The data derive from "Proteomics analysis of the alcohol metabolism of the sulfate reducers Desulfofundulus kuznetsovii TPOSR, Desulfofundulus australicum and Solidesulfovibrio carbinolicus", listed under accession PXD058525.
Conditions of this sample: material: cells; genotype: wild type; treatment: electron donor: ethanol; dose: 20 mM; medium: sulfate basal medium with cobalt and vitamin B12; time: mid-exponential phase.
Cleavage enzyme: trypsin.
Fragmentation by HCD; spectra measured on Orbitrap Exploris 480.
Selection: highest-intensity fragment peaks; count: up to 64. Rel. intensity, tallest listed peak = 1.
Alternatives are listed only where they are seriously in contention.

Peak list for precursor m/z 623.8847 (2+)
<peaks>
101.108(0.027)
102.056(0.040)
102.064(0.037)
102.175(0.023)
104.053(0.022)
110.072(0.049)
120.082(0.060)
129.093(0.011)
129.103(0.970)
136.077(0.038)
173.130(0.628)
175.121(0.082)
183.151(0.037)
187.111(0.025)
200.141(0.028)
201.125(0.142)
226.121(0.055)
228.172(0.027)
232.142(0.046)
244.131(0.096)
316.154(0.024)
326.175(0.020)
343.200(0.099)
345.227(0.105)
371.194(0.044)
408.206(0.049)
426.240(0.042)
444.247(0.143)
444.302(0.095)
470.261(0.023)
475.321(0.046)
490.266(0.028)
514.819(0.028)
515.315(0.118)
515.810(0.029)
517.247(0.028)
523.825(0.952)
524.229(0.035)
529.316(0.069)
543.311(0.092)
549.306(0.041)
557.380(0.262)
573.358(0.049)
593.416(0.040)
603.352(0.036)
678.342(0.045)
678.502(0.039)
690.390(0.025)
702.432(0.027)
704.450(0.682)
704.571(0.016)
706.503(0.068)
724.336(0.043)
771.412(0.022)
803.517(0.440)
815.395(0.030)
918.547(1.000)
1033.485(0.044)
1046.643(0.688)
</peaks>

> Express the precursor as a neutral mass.
The expression (m/z − 1.00728) × 2 evaluates to 1245.755 Da.

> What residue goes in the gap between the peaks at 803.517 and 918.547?
A residue mass of 115.027, that of aspartate (D), matches the observed gap of 115.030.

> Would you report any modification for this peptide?
None.

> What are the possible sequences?
TVKDVFLVLGR 0.99

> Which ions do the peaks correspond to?
y1 at 175.121, y2 at 232.142, y3 at 345.227, y5 at 557.380, y6 at 704.450, y7 at 803.517, y8 at 918.547, y9 at 1046.643, y9++ at 523.825, y10++ at 573.358, b2 at 201.125, b4 at 444.247, b5 at 543.311, b6 at 690.390, y9-H2O++ at 514.819, y9-NH3++ at 515.315, b4-H2O at 426.240, a2 at 173.130, VK internal at 228.172, KD internal at 244.131, VKD internal at 343.200, KDVF internal at 490.266, imm K at 101.108, imm F at 120.082

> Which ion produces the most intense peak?
That peak, m/z 918.547, is y8: the last 8 residues (DVFLVLGR), charge 1+.

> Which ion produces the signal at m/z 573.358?
The signal at m/z 573.358 corresponds to y10++, namely the last 10 residues (VKDVFLVLGR), charge 2+.